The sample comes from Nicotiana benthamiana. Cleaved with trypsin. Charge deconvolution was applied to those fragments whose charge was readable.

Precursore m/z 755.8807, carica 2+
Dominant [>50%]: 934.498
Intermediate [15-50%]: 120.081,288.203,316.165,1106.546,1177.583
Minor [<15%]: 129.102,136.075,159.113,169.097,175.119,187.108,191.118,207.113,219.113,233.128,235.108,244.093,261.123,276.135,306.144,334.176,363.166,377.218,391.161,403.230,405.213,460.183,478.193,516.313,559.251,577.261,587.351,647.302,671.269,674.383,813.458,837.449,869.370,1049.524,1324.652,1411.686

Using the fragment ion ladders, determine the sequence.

From precursor m/z 755.8807 and charge 2+, the neutral mass comes to 1509.747 Da.

y ladder as read from the C-terminus, with water plus a proton (19.018) as the base:
y1 175.119: +156.101 = R
y2 288.203: +113.084 = L/I
y3 403.230: +115.027 = D
y4 516.313: +113.083 = L/I
y5 587.351: +71.038 = A
y6 674.383: +87.032 = S
y7 837.449: +163.066 = Y
y8 934.498: +97.049 = P
y9 1049.524: +115.026 = D
Gap from the last y ion to MH+: 461.23 = an unread stretch

Here is the b series, read from the N-terminus and starting from a proton (1.007):
b2 235.108: +234.101 = possibly A + Y, or F + S, or H + P
b3 306.144: +71.036 = A

Given the precursor mass, the b ion at 306.144 and the y ion at 1049.524 break bonds that are 156.09 apart: R

Combined: [234.101 Da]ARDPYSALDLR. These steps give only the mass of each gap. I and L are not distinguished.

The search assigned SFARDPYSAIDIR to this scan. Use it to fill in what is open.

SF accounts for the 234.101 gap (calc. 234.100).
The whole peptide comes to 1509.758 Da, against 1509.747 measured.

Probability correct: 90%
Fragment assignments:
934.498: y8
120.081: imm(F)
288.203: y2
1049.524: y9
674.383: y6
219.113: internal-FA
235.108: b2
837.449: y7
191.118: internal-FA-CO
175.119: y1
207.113: a2
587.351: y5
306.144: b3
403.230: y3
516.313: y4
647.302: internal-PYSAID
261.123: internal-PY
136.075: imm(Y)
233.128: internal-PY-CO